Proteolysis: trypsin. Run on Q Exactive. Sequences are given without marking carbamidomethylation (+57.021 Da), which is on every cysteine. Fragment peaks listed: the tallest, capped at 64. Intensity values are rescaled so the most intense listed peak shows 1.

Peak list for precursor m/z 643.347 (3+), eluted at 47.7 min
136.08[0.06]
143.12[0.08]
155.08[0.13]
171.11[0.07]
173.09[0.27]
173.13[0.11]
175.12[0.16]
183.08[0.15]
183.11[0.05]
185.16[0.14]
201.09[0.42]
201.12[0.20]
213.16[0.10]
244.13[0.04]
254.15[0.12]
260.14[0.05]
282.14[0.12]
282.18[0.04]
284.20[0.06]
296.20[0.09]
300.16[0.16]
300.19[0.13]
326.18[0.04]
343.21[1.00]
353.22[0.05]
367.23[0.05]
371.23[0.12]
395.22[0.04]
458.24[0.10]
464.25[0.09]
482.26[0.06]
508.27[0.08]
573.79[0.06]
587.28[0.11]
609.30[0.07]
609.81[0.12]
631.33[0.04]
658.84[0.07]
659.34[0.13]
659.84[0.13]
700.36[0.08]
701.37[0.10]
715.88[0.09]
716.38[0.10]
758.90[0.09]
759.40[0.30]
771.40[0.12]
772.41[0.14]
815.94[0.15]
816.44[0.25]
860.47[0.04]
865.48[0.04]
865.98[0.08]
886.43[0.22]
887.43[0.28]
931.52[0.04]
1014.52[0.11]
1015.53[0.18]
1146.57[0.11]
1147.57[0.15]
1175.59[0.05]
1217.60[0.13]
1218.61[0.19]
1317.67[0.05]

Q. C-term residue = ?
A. Residue: arginine (R).

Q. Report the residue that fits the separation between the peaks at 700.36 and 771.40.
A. The residue matching the gap of 71.04 is alanine (A), residue mass 71.04.

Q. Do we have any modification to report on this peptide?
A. No, there is none to report.

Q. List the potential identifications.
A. {"EAVLSLVAMKDALEDPAR": "secure"}

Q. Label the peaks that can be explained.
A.
175.12	y1
343.21	y3
458.24	y4
587.28	y5
700.36	y6
771.40	y7
886.43	y8
1014.52	y9
201.09	b2
300.16	b3
326.18	y3-NH3
183.08	b2-H2O
282.14	b3-H2O
395.22	b4-H2O
482.26	b5-H2O
173.09	a2
282.18	int. VLS-H2O
284.20	int. AVL
300.19	int. VLS
371.23	int. AVLS

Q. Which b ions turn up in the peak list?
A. b2 and b3.

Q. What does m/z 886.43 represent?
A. The peak at m/z 886.43 comes from y8, that is, the last 8 residues (DALEDPAR), charge 1+.